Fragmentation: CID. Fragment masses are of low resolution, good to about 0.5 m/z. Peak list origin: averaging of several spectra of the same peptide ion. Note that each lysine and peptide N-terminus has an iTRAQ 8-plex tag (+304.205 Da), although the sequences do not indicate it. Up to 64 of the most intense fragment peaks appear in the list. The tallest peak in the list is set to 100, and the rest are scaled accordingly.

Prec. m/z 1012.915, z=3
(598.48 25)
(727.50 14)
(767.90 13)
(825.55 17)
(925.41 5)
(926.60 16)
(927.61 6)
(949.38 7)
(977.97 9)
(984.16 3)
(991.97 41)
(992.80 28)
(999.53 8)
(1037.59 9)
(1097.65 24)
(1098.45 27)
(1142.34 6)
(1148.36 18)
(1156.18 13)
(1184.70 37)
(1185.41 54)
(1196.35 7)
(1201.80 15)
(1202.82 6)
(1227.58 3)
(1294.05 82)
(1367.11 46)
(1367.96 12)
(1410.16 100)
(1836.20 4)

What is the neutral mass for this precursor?
3035.723 Da. Working: subtract the proton mass 1.00728 from the m/z, then multiply by 3.

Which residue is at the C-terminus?
It is lysine (K).

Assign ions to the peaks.
y2 598.48
y5 825.55
y6 926.60
y8 1201.80
b8++ 767.90
b11 1836.20
b12++ 991.97
b15++ 1156.18
b16++ 1184.70
b18++ 1294.05
y7-NH3 1037.59
b14-H2O++ 1097.65
b14-NH3++ 1098.45
y8 isotope 1202.82

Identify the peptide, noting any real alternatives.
{"VKEEAQQLAMVFQTVGAFK": "99%"}